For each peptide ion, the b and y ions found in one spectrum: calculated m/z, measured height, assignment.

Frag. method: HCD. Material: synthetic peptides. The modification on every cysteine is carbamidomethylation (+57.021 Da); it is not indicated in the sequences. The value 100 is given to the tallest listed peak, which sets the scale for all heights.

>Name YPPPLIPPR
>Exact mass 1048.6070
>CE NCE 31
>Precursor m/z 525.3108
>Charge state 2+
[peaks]
175.119/4.4 y1
261.123/23.6 b2
272.172/1.6 y2
298.200/0.3 y5^2
346.726/18.3 y6^2
358.176/5.1 b3
369.224/14.9 y3
395.253/55.2 y7^2
443.779/29.8 y8^2
455.229/0.7 b4
482.309/5.3 y4
568.313/1.1 b5
595.393/5.7 y5
681.397/0.4 b6
692.445/29.1 y6
789.498/100.0 y7
886.551/2.2 y8
END

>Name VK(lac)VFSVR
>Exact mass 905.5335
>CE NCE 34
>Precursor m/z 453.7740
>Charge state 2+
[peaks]
175.119/16.0 y1
274.187/2.7 y2
300.192/22.5 b2
317.184/1.2 b5^2
361.219/8.5 y3
399.260/2.4 b3
404.240/1.8 y6^2
508.288/43.8 y4
607.356/100.0 y5
633.361/0.4 b5
807.472/39.7 y6
END

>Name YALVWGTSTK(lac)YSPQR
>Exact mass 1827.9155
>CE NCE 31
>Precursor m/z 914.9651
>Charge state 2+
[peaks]
175.119/100.0 y1
235.108/81.4 b2
303.178/23.1 y2
348.192/68.7 b3
400.230/15.2 y3
447.260/8.9 b4
487.262/16.3 y4
570.288/8.3 y9^2
590.306/3.6 b10^2
633.340/4.9 b5
650.326/17.5 y5
691.839/1.9 y11^2
763.880/4.1 b13^2
827.909/2.4 b14^2
850.442/4.7 y6
951.489/18.0 y7
1038.521/6.2 y8
1139.569/4.0 y9
1196.591/32.0 y10
1382.670/26.3 y11
1526.753/1.2 b13
1594.822/2.9 y13
END